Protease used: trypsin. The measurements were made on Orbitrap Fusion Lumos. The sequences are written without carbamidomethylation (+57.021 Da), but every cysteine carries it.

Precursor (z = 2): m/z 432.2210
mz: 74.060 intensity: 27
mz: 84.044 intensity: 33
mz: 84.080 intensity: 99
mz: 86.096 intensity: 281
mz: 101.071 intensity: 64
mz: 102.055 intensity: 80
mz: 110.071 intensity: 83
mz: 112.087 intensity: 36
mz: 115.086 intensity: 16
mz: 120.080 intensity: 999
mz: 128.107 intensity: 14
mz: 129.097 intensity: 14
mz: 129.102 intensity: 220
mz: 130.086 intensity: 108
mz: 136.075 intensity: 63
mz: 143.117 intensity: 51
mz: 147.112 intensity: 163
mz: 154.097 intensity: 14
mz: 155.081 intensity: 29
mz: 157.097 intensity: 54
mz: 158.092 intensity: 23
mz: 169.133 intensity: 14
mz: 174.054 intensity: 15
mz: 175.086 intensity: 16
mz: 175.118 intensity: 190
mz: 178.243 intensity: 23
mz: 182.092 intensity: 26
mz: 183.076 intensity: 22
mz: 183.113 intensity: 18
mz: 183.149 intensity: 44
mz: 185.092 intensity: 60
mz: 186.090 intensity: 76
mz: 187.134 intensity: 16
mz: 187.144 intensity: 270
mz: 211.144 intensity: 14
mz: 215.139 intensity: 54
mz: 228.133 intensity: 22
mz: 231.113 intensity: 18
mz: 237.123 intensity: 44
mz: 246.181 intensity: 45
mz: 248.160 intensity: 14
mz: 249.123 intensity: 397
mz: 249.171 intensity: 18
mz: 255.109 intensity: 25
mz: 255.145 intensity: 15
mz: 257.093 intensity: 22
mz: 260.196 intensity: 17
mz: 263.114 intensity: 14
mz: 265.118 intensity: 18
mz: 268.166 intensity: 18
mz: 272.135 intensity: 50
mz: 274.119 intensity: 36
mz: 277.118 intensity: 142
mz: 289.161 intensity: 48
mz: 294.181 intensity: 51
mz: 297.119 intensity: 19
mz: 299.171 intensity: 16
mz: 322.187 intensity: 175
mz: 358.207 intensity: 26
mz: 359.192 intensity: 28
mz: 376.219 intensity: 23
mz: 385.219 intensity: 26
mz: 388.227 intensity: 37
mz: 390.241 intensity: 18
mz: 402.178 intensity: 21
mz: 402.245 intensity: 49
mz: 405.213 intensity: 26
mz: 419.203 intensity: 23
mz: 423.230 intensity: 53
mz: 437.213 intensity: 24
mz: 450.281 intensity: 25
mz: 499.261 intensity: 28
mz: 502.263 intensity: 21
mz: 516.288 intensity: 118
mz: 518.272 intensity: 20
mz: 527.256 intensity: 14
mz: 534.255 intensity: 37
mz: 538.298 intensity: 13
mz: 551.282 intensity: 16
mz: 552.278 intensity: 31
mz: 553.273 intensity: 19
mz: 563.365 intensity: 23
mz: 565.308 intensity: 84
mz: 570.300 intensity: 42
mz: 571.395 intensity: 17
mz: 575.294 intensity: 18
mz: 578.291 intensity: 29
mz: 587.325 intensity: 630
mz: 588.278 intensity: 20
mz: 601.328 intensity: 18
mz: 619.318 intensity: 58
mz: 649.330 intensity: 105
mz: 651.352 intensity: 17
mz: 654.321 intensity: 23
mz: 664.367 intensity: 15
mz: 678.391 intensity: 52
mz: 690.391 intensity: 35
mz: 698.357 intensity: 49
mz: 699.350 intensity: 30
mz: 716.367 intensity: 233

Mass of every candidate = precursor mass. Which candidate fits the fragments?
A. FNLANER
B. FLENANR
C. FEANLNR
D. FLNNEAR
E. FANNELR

The answer is C. b and y ion matches: 2 for A, 3 for B, 7 for C, 2 for D and 2 for E.

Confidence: 99%
Assigned peaks: immonium E-H2O = 84.044; immonium L/I = 86.096; immonium E = 102.055; immonium R-NH3 = 112.087; immonium F = 120.080; y1-NH3+ = 158.092; y1+ = 175.118; int(NL) = 228.133; a2+ = 249.123; y2-NH3+ = 272.135; b2+ = 277.118; y2+ = 289.161; int(ANL) = 299.171; y3-NH3+ = 385.219; y3+ = 402.245; y4-NH3+ = 499.261; y4+ = 516.288; y5-NH3+ = 570.300; y5+ = 587.325; y6-H2O+ = 698.357; y6+ = 716.367